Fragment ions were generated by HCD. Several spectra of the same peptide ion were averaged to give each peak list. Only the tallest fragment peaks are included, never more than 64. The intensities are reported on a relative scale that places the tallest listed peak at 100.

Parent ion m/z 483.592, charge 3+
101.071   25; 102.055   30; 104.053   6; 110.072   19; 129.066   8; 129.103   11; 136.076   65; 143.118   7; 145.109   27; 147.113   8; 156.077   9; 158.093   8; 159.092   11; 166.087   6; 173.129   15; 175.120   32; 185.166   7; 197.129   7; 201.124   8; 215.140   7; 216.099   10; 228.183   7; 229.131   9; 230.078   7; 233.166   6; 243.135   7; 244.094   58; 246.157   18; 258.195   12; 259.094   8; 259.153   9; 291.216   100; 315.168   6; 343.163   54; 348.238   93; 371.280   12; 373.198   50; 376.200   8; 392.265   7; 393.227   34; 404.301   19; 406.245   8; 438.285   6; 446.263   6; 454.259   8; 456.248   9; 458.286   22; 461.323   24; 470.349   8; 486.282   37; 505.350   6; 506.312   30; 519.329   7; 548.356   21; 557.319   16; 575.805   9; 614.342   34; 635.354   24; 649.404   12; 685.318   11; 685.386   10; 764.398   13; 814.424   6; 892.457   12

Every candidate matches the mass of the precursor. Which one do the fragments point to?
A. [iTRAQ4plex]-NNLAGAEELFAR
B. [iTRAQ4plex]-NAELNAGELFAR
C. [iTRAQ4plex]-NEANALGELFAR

Best fit: A

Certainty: confident, 99%
Fragment assignments: imm E = 102.055 | whole tag = 145.109 | y1-NH3 = 158.093 | y1 = 175.120 | y2-NH3 = 229.131 | y2 = 246.157 | b1 = 259.153 | b2 = 373.198 | y3-NH3 = 376.200 | y3 = 393.227 | a3 = 458.286 | b3 = 486.282 | y4 = 506.312 | b4 = 557.319 | b5 = 614.342 | y5 = 635.354 | y6 = 764.398 | b7 = 814.424 | y8 = 892.457